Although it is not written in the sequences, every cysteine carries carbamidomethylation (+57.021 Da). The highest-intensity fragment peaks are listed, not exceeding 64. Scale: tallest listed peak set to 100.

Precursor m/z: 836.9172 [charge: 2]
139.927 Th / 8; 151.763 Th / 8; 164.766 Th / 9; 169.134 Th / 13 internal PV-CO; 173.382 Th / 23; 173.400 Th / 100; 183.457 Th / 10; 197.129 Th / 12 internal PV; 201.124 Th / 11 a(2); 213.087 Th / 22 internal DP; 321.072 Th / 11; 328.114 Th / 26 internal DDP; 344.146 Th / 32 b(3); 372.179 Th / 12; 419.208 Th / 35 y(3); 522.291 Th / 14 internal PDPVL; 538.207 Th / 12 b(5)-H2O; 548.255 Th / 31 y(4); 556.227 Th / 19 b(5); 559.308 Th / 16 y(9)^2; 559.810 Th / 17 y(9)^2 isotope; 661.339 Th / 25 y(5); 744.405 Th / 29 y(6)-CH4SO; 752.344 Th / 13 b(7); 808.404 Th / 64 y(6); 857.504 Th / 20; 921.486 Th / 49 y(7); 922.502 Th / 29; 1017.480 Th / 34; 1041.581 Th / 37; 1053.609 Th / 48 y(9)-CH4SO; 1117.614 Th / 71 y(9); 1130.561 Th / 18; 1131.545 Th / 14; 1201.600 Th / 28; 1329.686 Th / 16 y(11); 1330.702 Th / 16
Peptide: IDDPDPVLFLEPM(ox)R (95%)
Modifications: oxidation on M13 | Theoretical neutral mass: 1671.8178 Da | Error: +1.2 ppm | Share of listed intensity explained: 60% | Bond coverage: 7 of 13 | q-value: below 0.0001 | Source protein: Pyruvate dehydrogenase E1 component subunit beta (pdhB, A0A0D8FUC0) | Protein's organism: Ferrimicrobium acidiphilum | Observed mass: 1671.820 Da | Peptide ends: one end was not made by the enzyme | Order not shown by the fragments: I1-D3, P4-D5, P6-V7, P12-R14

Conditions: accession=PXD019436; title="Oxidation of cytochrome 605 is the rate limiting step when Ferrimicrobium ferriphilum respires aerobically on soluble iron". The sample was taken from Ferrimicrobium acidiphilum DSM 19497. Conditions of this sample: run type: fraction series; strain: DSM 19497; material: cells; fraction: basic reverse phase fraction 07. The protease here was trypsin. Instrument: Orbitrap Fusion (fragmentation by HCD).